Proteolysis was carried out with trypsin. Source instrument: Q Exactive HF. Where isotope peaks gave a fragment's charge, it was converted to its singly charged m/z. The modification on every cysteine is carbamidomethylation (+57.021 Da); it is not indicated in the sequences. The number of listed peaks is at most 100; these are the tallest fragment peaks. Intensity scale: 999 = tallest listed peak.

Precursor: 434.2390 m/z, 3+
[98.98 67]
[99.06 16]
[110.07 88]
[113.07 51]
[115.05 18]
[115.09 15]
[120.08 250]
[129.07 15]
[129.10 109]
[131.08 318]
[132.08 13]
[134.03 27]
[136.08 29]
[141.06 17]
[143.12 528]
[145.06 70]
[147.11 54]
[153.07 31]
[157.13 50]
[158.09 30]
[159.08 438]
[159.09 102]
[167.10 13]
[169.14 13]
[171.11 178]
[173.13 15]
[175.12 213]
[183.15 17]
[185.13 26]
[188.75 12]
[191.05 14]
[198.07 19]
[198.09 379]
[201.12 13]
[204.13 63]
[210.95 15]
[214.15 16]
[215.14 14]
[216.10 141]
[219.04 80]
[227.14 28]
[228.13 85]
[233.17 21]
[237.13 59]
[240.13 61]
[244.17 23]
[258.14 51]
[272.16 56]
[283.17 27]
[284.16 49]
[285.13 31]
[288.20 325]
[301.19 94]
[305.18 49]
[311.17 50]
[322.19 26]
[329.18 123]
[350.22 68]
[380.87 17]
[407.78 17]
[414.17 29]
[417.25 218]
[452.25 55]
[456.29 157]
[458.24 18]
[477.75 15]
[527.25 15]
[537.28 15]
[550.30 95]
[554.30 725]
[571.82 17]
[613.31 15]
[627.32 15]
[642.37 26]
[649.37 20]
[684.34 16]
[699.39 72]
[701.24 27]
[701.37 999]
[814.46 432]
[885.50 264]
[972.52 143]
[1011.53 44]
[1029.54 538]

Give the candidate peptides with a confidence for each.
TGLGSALFHELR
Match probability: 99%

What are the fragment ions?
701.37 [y5], 554.30 [y4], 1029.54 [y9], 143.12 [GL-CO internal], 159.08 [b2], 814.46 [y6], 198.09 [GSA-H2O internal], 288.20 [y2], 131.08 [a2], 885.50 [y7], 120.08 [immonium F], 417.25 [y3], 175.12 [y1], 171.11 [GL internal], 972.52 [y8], 216.10 [GSA internal], 329.18 [b4], 301.19 [a4], 110.07 [immonium H], 228.13 [GLG internal], 145.06 [GS internal], 240.13 [LGS-H2O internal], 272.16 [b3], 258.14 [LGS internal], 311.17 [b4-H2O], 157.13 [AL-CO internal], 1011.53 [y9-H2O], 285.13 [FH internal], 158.09 [y1-NH3], 414.17 [FHE internal], 185.13 [AL internal], 244.17 [a3], 141.06 [b2-H2O], 571.82 [y10++], 684.34 [y5-NH3], 537.28 [y4-NH3], 132.08 [a2 13C]

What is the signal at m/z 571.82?
Ion: y10++. m/z: 571.82. Corresponds to the last 10 residues (LGSALFHELR), charge 2+.

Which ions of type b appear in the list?
b2, b3 and b4.

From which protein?
3-isopropylmalate dehydratase (BJF96_g3377, A0AA44WNX2), residues 572 to 583 (other genes whose proteins hold it: 1).